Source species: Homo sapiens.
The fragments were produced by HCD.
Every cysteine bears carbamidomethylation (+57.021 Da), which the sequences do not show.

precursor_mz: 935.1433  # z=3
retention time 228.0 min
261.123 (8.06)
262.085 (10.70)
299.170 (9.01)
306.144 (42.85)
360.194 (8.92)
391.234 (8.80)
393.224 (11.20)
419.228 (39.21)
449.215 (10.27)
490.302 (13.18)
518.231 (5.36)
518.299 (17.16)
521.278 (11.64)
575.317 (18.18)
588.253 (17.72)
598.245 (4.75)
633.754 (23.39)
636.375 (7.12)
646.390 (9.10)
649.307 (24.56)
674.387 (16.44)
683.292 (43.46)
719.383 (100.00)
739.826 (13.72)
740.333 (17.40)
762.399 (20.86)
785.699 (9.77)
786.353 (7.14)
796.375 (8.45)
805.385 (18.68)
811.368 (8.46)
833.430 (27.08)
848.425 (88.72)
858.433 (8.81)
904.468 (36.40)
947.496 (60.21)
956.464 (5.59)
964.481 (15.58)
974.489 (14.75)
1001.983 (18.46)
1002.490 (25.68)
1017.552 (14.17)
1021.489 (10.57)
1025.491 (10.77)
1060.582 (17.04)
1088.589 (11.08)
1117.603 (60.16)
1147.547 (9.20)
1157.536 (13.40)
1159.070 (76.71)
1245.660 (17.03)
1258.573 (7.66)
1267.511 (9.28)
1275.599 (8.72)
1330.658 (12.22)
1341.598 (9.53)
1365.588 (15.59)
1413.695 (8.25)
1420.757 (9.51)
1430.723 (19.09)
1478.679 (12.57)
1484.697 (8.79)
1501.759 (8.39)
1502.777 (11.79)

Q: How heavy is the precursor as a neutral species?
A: 2802.408 Da. Working: subtract the proton mass 1.00728 from the m/z, then multiply by 3.

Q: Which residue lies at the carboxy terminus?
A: Arginine, symbol R.

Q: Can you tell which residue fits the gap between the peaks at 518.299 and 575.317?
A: They sit 57.018 apart, and that matches glycine (G) (residue mass 57.021).

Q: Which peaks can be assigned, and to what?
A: 393.224 (y3 +FAR), 521.278 (y4 +Q), 719.383 (y6 +PT), 360.194 (y6 2+), 848.425 (y7 +E), 947.496 (y8 +V), 1060.582 (y9 +L), 1117.603 (y10 +G), 1245.660 (y11 +Q), 1430.723 (y13 +GQ), 1501.759 (y14 +A), 964.481 (y18 2+), 833.430 (y24 3+), 306.144 (b3 +AAY), 419.228 (b4 +L), 518.299 (b5 +V), 575.317 (b6 +G), 674.387 (b7 +V), 1413.695 (y13-NH3), 858.433 (b9-H2O), 1157.536 (b12-NH3), 391.234 (a4), 490.302 (a5), 646.390 (a7), 299.170 (int. QGL)

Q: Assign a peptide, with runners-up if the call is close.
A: AAYLVGVSDPNSQAGQQGLVEPTQFAR (secure)